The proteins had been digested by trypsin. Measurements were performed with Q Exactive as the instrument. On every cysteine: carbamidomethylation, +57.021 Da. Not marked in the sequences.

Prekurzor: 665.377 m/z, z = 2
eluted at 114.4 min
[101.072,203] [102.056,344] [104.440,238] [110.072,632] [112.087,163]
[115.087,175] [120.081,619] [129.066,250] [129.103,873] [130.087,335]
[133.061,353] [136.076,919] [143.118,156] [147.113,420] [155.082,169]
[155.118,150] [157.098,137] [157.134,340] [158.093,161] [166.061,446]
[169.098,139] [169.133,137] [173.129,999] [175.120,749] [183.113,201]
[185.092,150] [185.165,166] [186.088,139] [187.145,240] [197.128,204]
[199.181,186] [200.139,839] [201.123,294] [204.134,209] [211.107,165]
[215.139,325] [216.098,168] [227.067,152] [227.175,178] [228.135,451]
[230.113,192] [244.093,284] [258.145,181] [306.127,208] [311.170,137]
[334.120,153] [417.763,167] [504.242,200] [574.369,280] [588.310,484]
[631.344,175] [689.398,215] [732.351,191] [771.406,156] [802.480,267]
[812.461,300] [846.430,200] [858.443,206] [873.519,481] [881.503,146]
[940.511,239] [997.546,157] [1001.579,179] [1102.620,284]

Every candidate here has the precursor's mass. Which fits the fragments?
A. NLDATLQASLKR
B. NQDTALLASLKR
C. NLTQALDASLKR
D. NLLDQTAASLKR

Answer: C
Compare the matched b and y ions: 4 for A, 2 for B, 8 for C and 4 for D.

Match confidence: 99%
Assignments: 200.139 a2, 175.120 y1, 873.519 y8, 228.135 b2, 1102.620 y10, 574.369 y5, 802.480 y7, 689.398 y6, 101.072 imm. Q, 1001.579 y9, 211.107 b2-NH3, 112.087 imm. R-NH3, 158.093 y1-NH3, 311.170 b3-H2O